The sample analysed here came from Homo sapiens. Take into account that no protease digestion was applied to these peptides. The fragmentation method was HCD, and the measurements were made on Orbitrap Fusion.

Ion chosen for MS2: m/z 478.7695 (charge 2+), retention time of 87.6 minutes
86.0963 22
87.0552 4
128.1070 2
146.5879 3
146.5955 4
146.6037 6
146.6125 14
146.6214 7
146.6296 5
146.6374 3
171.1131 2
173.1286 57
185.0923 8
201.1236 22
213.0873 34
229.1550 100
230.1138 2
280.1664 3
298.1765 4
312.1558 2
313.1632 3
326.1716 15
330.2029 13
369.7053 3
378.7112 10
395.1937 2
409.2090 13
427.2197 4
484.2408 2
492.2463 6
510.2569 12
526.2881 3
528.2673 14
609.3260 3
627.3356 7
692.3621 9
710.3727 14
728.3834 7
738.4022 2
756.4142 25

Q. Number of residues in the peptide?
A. Peptide length = 9 residues.

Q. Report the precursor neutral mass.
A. 955.524 Da, found by subtracting 1.00728 from the m/z and multiplying the difference by 2.

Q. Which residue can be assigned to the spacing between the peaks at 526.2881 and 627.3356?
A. The gap comes to 101.0475. The residue that fits is threonine (T), residue mass 101.0477.

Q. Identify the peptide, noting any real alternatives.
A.
- SLPDLTTPL (almost certain)

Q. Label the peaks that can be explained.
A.
* 229.1550 = y_2
* 173.1286 = a_2
* 213.0873 = int. PD
* 756.4142 = y_7
* 86.0963 = imm L/I
* 201.1236 = b_2
* 326.1716 = int. LPD
* 710.3727 = b_7-H2O
* 528.2673 = int. PDLTT
* 330.2029 = y_3
* 185.0923 = int. PD-CO
* 728.3834 = b_7
* 627.3356 = b_6
* 298.1765 = b_3
* 427.2197 = int. PDLT
* 609.3260 = b_6-H2O
* 526.2881 = b_5
* 280.1664 = b_3-H2O
* 395.1937 = b_4-H2O
* 738.4022 = y_7-H2O

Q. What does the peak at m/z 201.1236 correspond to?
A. The identity of the m/z 201.1236 peak is b_2: the first 2 residues (SL), charge 1+.

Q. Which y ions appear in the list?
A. y2, y3 and y7.

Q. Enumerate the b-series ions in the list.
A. b2, b3, b5, b6 and b7.

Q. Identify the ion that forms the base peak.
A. The signal at m/z 229.1550 is annotated y_2: the last 2 residues (PL), charge 1+.